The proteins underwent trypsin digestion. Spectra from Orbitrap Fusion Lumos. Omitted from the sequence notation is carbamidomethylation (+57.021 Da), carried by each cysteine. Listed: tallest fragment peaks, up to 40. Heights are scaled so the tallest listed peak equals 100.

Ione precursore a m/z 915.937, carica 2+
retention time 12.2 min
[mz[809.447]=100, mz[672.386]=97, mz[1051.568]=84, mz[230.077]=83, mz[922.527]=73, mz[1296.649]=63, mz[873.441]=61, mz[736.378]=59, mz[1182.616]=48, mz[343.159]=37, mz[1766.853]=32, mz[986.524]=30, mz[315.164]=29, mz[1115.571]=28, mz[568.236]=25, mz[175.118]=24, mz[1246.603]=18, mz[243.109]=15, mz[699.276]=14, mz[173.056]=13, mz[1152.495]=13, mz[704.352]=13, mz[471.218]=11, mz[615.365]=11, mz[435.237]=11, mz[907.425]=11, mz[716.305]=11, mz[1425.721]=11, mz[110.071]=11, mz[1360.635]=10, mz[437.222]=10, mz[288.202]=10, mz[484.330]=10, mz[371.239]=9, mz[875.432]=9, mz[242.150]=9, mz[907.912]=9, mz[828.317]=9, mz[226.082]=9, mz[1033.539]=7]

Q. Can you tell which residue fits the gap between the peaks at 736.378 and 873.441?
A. Observed difference: 137.063. Matching residue: histidine (H). Residue mass: 137.059.

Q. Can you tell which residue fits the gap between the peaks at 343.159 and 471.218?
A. A difference of 128.059 is observed; it matches glutamine (Q), residue mass 128.059.

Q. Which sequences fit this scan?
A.
* DGGLQNMELHGMIM[Oxidation]LR - 0.90
* DGGLQNMELHGM[Oxidation]IMLR - 0.05

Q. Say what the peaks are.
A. {"110.071": "H immonium", "173.056": "b2", "175.118": "y1", "230.077": "b3", "242.150": "int. LQ", "243.109": "int. QN", "288.202": "y2", "315.164": "a4", "343.159": "b4", "371.239": "y3-CH4SO", "435.237": "y3", "471.218": "b5", "568.236": "b6-NH3", "615.365": "y5-CH4SO", "672.386": "y6-CH4SO", "699.276": "b7-NH3", "716.305": "b7", "736.378": "y6", "809.447": "y7-CH4SO", "828.317": "b8-NH3", "873.441": "y7", "907.425": "precursor-NH3²⁺", "922.527": "y8-CH4SO", "986.524": "y8", "1051.568": "y9-CH4SO", "1115.571": "y9", "1152.495": "b11", "1246.603": "y10", "1296.649": "y11-CH4SO", "1360.635": "y11"}

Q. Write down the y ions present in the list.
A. y1, y2, y3, y6, y7, y8, y9, y10 and y11.